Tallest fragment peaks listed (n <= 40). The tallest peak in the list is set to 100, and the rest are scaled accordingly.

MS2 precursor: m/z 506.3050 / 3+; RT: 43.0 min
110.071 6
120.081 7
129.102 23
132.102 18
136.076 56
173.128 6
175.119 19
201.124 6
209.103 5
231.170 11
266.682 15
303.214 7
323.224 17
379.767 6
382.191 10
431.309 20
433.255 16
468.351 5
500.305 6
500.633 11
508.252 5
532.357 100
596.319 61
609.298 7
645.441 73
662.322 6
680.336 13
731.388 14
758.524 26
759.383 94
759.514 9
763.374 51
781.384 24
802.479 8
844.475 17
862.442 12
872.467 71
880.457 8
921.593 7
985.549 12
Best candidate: RYIYYLITKKR [99%]
Modifications: none; Formula: C73H117N19O16; Monoisotopic mass: 1515.8926 Da; Error: +0.4 ppm; Explained intensity: 73%; Backbone bonds with an ion: 8 of 10; Protein: ADP-ribose glycohydrolase OARD1 (OARD1, Q9Y530); Position in protein: 76-86; Observed mass: 1515.893 Da
Peak identities:
110.071 6 = none
120.081 7 = none
129.102 23 = none
132.102 18 = none
136.076 56 = imm. Y
173.128 6 = none
175.119 19 = y_1
201.124 6 = none
209.103 5 = none
231.170 11 = none
266.682 15 = y_4++
303.214 7 = y_2
323.224 17 = y_5++
379.767 6 = y_6++
382.191 10 = none
431.309 20 = y_3
433.255 16 = b_3
468.351 5 = none
500.305 6 = prec-H2O+++
500.633 11 = prec-NH3+++
508.252 5 = none
532.357 100 = y_4
596.319 61 = b_4
609.298 7 = none
645.441 73 = y_5
662.322 6 = none
680.336 13 = none
731.388 14 = a_5
758.524 26 = y_6
759.383 94 = b_5
759.514 9 = none
763.374 51 = none
781.384 24 = none
802.479 8 = none
844.475 17 = a_6
862.442 12 = none
872.467 71 = b_6
880.457 8 = none
921.593 7 = y_7
985.549 12 = b_7

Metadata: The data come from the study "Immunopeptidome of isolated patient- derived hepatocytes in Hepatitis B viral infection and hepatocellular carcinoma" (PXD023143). The sample originates from Homo sapiens. The peptides were analyzed without enzymatic digestion. MS instrument: Orbitrap Fusion Lumos | fragmentation: HCD.